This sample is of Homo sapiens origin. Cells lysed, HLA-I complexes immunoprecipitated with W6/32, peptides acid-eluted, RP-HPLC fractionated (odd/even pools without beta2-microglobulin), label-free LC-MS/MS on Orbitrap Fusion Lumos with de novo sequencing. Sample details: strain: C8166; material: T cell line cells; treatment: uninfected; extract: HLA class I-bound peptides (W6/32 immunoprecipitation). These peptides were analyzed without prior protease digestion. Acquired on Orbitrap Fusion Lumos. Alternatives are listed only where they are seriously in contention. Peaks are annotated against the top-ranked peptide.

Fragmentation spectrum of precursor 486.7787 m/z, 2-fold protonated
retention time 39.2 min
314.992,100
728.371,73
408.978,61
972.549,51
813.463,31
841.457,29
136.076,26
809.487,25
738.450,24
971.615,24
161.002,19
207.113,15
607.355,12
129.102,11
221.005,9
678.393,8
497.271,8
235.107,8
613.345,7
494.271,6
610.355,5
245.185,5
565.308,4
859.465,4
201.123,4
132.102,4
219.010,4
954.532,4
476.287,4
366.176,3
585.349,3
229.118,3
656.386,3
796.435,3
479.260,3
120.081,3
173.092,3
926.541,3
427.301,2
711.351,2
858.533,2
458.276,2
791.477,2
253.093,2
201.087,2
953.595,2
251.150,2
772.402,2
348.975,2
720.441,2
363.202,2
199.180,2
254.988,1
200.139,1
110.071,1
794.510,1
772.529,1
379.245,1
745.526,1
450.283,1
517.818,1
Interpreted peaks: 132.102: y1 +L | 245.185: y2 +L | 497.271: y4 +HD | 610.355: y5 +I | 738.450: y6 +K | 809.487: y7 +A | 235.107: b2 +YA | 363.202: b3 +K | 476.287: b4 +I | 613.345: b5 +H | 728.371: b6 +D | 841.457: b7 +L | 479.260: y4-H2O | 720.441: y6-H2O | 791.477: y7-H2O | 458.276: b4-H2O | 711.351: b6-NH3 | 207.113: a2 | 585.349: a5 | 813.463: a7 | 972.549: precursor | 366.176: int IHD | 379.245: int KIH | 450.283: int AKIH | 494.271: int KIHD | 110.071: imm(H) | 136.076: imm(Y)
Shortlist:
1) YAKIHDLL	99%
Monoisotopic mass: 971.5440 Da
Explained intensity: 53%
Cleavages seen: 7 of 7
From protein: Zinc finger protein 318 (ZNF318, Q5VUA4)
Position in protein: 589-596
Organism: Homo sapiens
Residues whose order the peaks leave open: none